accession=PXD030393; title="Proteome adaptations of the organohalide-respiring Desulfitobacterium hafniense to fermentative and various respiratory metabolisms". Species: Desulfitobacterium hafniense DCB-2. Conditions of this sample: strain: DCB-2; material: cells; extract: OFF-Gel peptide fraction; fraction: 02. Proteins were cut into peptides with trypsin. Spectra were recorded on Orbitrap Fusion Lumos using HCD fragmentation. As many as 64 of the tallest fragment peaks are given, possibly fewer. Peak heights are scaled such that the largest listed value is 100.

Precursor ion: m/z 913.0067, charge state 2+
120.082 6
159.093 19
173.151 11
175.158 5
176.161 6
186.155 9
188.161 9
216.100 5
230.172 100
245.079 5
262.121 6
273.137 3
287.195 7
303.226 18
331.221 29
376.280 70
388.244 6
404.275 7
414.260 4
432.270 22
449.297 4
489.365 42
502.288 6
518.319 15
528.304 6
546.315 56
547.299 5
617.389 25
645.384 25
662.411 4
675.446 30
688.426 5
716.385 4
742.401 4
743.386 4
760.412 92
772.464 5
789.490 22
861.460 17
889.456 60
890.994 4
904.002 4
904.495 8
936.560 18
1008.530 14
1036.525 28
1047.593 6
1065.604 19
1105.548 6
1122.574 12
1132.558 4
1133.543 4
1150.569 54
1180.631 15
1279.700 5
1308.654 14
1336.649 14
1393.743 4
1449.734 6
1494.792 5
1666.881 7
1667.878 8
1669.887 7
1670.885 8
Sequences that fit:
1. [+229.1629]-TTNVDEFNWLK[+229.1629], probability 99%
Formula: C78[13C]8H131N17[15N]2O24; Precursor mass error: +9.0 ppm; Backbone bonds with an ion: 10 of 10; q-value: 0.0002
Assignments:
120.082 6 imm(F)
159.093 19 imm(W)
173.151 11 n/a
175.158 5 n/a
176.161 6 n/a
186.155 9 n/a
188.161 9 n/a
216.100 5 int(TN)
230.172 100 tag ion
245.079 5 int(DE)
262.121 6 int(FN)
273.137 3 n/a
287.195 7 n/a
303.226 18 a1+
331.221 29 b1+
376.280 70 y1+
388.244 6 n/a
404.275 7 a2+
414.260 4 b2-H2O+
432.270 22 b2+
449.297 4 n/a
489.365 42 y2+
502.288 6 n/a
518.319 15 a3+
528.304 6 b3-H2O+
546.315 56 b3+
547.299 5 n/a
617.389 25 a4+
645.384 25 b4+
662.411 4 n/a
675.446 30 y3+
688.426 5 n/a
716.385 4 n/a
742.401 4 b5-H2O+
743.386 4 b5-NH3+
760.412 92 b5+
772.464 5 y4-NH3+
789.490 22 y4+
861.460 17 a6+
889.456 60 b6+
890.994 4 n/a
904.002 4 p-H2O++
904.495 8 p-NH3++
936.560 18 y5+
1008.530 14 a7+
1036.525 28 b7+
1047.593 6 y6-H2O+
1065.604 19 y6+
1105.548 6 n/a
1122.574 12 a8+
1132.558 4 b8-H2O+
1133.543 4 b8-NH3+
1150.569 54 b8+
1180.631 15 y7+
1279.700 5 y8+
1308.654 14 a9+
1336.649 14 b9+
1393.743 4 y9+
1449.734 6 b10+
1494.792 5 y10+
1666.881 7 n/a
1667.878 8 n/a
1669.887 7 n/a
1670.885 8 n/a